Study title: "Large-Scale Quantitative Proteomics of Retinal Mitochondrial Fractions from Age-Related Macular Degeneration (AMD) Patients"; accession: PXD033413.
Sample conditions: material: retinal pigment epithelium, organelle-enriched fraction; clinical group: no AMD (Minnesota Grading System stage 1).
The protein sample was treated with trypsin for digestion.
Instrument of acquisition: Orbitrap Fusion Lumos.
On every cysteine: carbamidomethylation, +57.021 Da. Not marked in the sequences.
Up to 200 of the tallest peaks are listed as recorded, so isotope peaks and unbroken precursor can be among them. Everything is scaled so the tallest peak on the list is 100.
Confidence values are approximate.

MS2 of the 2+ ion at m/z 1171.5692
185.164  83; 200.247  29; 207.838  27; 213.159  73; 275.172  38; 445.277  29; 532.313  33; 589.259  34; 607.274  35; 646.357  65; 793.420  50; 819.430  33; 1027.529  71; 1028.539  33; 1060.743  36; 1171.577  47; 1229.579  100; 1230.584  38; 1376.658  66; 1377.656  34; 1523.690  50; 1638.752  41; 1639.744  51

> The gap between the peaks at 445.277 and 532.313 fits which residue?
The gap is 87.036, which matches serine (S), residue mass 87.032.

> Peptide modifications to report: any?
No.

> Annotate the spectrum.
a2 185.16, b2 213.16, y2 275.17, y4 445.28, y5 532.31, y6 646.36, y7 793.42, b8 819.43, y9 1027.53, y9 iso1 1028.54, precursor^2 1171.58, y11 1229.58, y11 iso1 1230.58, y12 1376.66, y12 iso1 1377.66, y14 1638.75, y14 iso1 1639.74

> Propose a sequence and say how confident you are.
VIFSGSLDFFSDSFFNSAVQK
Certainty: confident, 99%

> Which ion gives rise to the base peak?
That peak, m/z 1229.579, is y11: the last 11 residues (SDSFFNSAVQK), charge 1+.

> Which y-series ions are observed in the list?
y2, y4, y5, y6, y7, y9, y11, y12 and y14.

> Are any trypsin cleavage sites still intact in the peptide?
No site was missed.